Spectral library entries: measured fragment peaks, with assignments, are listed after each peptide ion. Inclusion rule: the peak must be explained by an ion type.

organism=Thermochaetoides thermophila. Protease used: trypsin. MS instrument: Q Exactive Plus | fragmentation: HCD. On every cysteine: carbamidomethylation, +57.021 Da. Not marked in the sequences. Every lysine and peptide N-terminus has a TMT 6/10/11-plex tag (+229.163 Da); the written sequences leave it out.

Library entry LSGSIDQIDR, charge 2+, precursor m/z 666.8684
> 802.449 100.00 b_6+
> 175.118 82.19 y_1+
> 531.287 76.54 y_4+
> 230.169 56.34 whole tag
> 990.483 52.53 y_9+
> 1158.616 50.04 b_9+
> 930.508 42.23 b_7+
> 343.253 25.75 b_1+
> 574.338 23.63 b_4+
> 687.422 20.21 b_5+
> 315.259 17.77 a_1+
> 657.860 13.76 p-H2O++
> 273.119 13.24 y_2-NH3+
> 903.445 10.80 y_8+
> 430.285 10.34 b_2+
> 1043.595 9.95 b_8+
> 244.092 7.41 internal DQ
> 513.276 6.94 y_4-H2O+
> 487.308 6.65 b_3+
> 158.092 5.89 y_1-NH3+
> 514.263 5.45 y_4-NH3+
> 659.427 5.38 a_5+
> 290.145 4.75 y_2+
> 112.086 4.43 Imm-R-NH3
> 1141.594 3.94 b_9-NH3+
> 157.108 3.84 y_1-H2O+
> 846.429 3.78 y_7+
> 386.207 3.71 y_3-NH3+
> 902.509 3.54 a_7+
> 357.176 3.02 internal IDQ
> 629.291 2.92 y_5-NH3+
> 403.229 2.84 y_3+
> 784.439 2.75 b_6-H2O+
> 669.412 2.75 b_5-H2O+
Chance of being right: 0.99

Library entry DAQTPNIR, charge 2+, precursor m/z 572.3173
> 230.170 100.00 whole tag
> 645.339 82.35 b_4+
> 799.440 74.82 y_7+
> 175.118 67.81 y_1+
> 856.434 60.97 b_6+
> 544.291 49.34 b_3+
> 345.196 49.10 b_1+
> 600.344 22.58 y_5+
> 482.272 20.14 y_4-NH3+
> 969.513 19.83 b_7+
> 728.408 19.51 y_6+
> 416.233 18.38 b_2+
> 499.298 17.43 y_4+
> 941.519 16.14 a_7+
> 271.176 13.45 y_2-NH3+
> 617.343 12.46 a_4+
> 158.092 11.19 y_1-NH3+
Chance of being right: 0.99

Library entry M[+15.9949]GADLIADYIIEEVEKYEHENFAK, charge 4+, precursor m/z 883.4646
> 1112.086 100.00 y_14++
> 1032.521 80.90 b_8+
> 136.075 77.11 Imm-Y
> 733.374 76.92 b_5+
> 1055.544 70.68 y_13++
> 867.713 45.40 p-CH4SO++++ isotope
> 867.964 45.15 y_10-H2O++
> 877.469 41.08 y_10++ isotope
> 991.022 40.04 y_12++
> 1169.129 37.30 y_15++ isotope
> 708.423 36.85 y_4+
> 1195.583 36.44 b_9+
> 926.501 34.08 y_11++
> 837.465 28.44 y_5+
> 1308.671 28.22 b_10+
> 968.523 27.66 b_8-CH4SO+
> 620.290 26.89 b_4+
> 876.967 25.54 y_10++
> 846.458 24.83 b_6+
> 376.275 23.50 y_1+
> 1168.626 23.38 y_15++
> 974.523 22.78 y_6+
> 447.312 22.73 y_2+
> 812.949 22.10 y_9++ isotope
> 1103.573 20.44 y_7+
> 230.170 19.70 whole tag
> 594.379 19.42 y_3+
> 1047.039 19.37 y_13-NH3++
> 812.448 19.29 y_9++
> 867.463 18.98 p-CH4SO++++
> 742.061 18.19 y_14+++ isotope
> 1131.584 17.06 b_9-CH4SO+
> 669.377 13.38 b_5-CH4SO+
> 487.765 12.72 y_6++
> 1343.197 12.41 y_18++
> 917.490 11.76 b_7+
> 741.727 11.07 y_14+++
> 300.154 10.29 internal ADL
> 982.515 10.07 y_12-NH3++
> 556.292 9.47 b_4-CH4SO+
> 879.208 8.51 p-NH3++++
> 779.418 8.49 y_15+++
> 782.460 8.00 b_6-CH4SO+
> 1046.532 7.38 y_13-H2O++
> 704.032 7.12 y_13+++
> 1279.170 6.85 b_18++
> 1244.666 6.79 b_10-CH4SO+
> 879.465 6.70 p-NH3++++ isotope
Chance of being right: 0.99

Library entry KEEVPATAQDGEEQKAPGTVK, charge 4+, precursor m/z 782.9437
> 1093.094 100.00 y_17++
> 730.465 98.04 y_5+
> 472.793 67.49 b_4++
> 801.462 63.23 y_11++
> 423.259 60.96 b_3++
> 800.437 57.42 b_16+++
> 778.692 55.93 p-NH3++++
> 778.940 47.74 p-NH3++++ isotope
> 858.978 43.17 y_12++
> 764.423 41.60 b_10++
> 944.578 40.64 b_4+
> 778.441 40.10 p-H2O++++
> 230.170 37.88 whole tag
> 958.525 34.15 y_14++
> 923.007 33.32 y_13++
> 776.761 32.23 b_15+++
> 607.362 28.90 b_7++
> 556.838 27.97 b_6++
> 729.400 22.91 y_17+++ isotope
> 642.881 19.87 b_8++
> 845.510 17.94 b_3+
> 376.274 17.38 y_1+
> 643.915 16.80 y_8++
> 706.908 15.76 b_9++
> 579.881 15.33 y_7++
> 708.435 13.76 y_9++
> 1044.569 13.56 y_16++
> 729.065 13.18 y_17+++
> 921.975 12.66 b_13++
> 914.490 12.61 y_13-NH3++
> 857.454 12.38 b_12++
> 1084.586 11.91 y_17-NH3++
> 521.321 10.70 b_5++
> 633.875 9.77 b_8-H2O++
> 365.736 9.44 y_5++
> 916.582 9.31 a_4+
> 1112.668 8.24 b_6+
> 1084.089 7.82 y_17-H2O++
Chance of being right: 0.99

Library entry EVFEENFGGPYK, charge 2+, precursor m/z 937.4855
> 230.170 100.00 whole tag
> 359.212 84.67 b_1+
> 750.433 82.32 y_5+
> 928.980 62.14 p-NH3++
> 458.280 62.11 b_2+
> 977.476 61.59 b_6+
> 636.390 60.34 y_3+
> 376.275 59.98 y_1+
> 734.390 57.81 b_4+
> 863.433 53.63 b_5+
> 897.502 49.08 y_6+
> 693.411 47.80 y_4+
> 605.348 41.49 b_3+
> 1416.695 38.52 y_10+
> 1011.541 37.78 y_7+
> 928.485 35.23 p-H2O++
> 1124.543 32.91 b_7+
> 1238.585 32.70 b_9+
> 1140.588 31.33 y_8+
> 1181.563 27.37 b_8+
> 331.217 26.12 a_1+
> 1269.630 23.62 y_9+
> 430.285 21.90 a_2+
> 706.396 18.86 a_4+
> 1096.548 17.95 a_7+
> 1515.766 17.05 y_11+
> 835.438 12.70 a_5+
> 1498.706 12.22 b_11+
> 577.354 10.02 a_3+
> 949.480 9.33 a_6+
> 994.520 6.55 y_7-NH3+
> 1122.572 6.18 y_8-H2O+
> 539.337 6.04 y_2+
> 1471.716 5.80 a_11+ isotope
> 1470.715 5.47 a_11+
> 120.080 5.42 Imm-F
> 1123.559 5.12 y_8-NH3+
Chance of being right: 0.99

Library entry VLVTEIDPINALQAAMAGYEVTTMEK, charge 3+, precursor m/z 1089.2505
> 999.589 100.00 b_7+
> 1286.646 45.79 y_9+
> 838.452 39.41 y_5+
> 884.564 30.45 b_6+
> 505.317 28.22 y_2+
> 737.405 24.77 y_4+
> 1209.725 24.72 b_9+
> 376.274 22.22 y_1+
> 1357.683 21.93 y_10+
> 771.479 21.92 b_5+
> 1066.564 21.75 y_7+
> 325.186 21.32 internal PIN
> 636.357 21.22 y_3+
> 937.521 20.37 y_6+
> 1229.623 17.48 y_8+
> 1507.886 12.59 b_12+
> 541.390 12.11 b_3+
> 1394.802 12.07 b_11+
> 1488.724 10.11 y_11+
> 396.223 9.44 internal PINA
> 230.169 9.17 whole tag
> 1323.773 8.66 b_10+
> 271.139 7.99 internal QAA
> 299.171 7.34 internal INA
> 1560.751 6.34 y_12+ isotope
> 200.103 6.33 internal QA
> 981.583 5.82 b_7-H2O+
> 642.436 5.76 b_4+
> 440.214 5.71 internal DPIN
> 329.236 5.57 b_1+
> 1559.759 5.39 y_12+
> 442.319 5.37 b_2+
> 242.149 4.22 internal LQ
> 1048.549 3.84 y_7-H2O+
> 1096.641 3.80 b_8+
> 313.185 3.24 internal ALQ
> 427.228 2.85 internal NALQ
> 820.439 2.84 y_5-H2O+
> 509.306 2.75 internal PINAL
> 186.086 2.70 internal NA
Chance of being right: 0.99